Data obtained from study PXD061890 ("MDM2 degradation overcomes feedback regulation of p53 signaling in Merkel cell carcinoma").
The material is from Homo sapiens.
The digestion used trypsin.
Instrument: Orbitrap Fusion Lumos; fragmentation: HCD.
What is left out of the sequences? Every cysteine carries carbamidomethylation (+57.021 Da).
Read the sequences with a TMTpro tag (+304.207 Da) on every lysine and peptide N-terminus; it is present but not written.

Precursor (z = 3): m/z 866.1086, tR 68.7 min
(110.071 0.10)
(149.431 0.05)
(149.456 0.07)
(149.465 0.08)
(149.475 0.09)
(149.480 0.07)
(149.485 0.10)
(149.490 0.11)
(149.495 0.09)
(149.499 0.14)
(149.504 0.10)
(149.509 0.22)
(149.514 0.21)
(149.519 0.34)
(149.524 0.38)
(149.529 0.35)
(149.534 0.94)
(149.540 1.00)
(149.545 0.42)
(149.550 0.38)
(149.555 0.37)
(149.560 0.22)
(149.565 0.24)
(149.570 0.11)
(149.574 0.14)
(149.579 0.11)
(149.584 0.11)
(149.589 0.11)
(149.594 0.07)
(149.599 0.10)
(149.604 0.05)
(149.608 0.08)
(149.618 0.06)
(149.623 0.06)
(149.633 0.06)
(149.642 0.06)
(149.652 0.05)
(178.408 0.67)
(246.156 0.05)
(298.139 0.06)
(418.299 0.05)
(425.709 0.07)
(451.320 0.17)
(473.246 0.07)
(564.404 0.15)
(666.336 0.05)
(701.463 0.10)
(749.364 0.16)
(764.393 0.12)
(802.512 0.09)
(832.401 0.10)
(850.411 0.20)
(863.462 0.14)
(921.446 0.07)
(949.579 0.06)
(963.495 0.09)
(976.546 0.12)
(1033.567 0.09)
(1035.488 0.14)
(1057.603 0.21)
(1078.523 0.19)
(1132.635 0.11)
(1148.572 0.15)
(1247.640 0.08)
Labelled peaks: 246.156 is y2, 425.709 is y7²⁺, 921.446 is y8, 1035.488 is y9, 1148.572 is y10, 1247.640 is y11, 749.364 is b4, 850.411 is b5, 963.495 is b6, 1078.523 is b7, 832.401 is b5-H2O
Leading candidate: EEGETLDVTAVINACTLTEAR (prob. 0.90)
PTMs: only the fixed ones; Molecular formula: C102[13C]7H183N27[15N]2O41S; Calculated monoisotopic mass: 2595.3023 Da; Backbone bonds with an ion: 10 of 20; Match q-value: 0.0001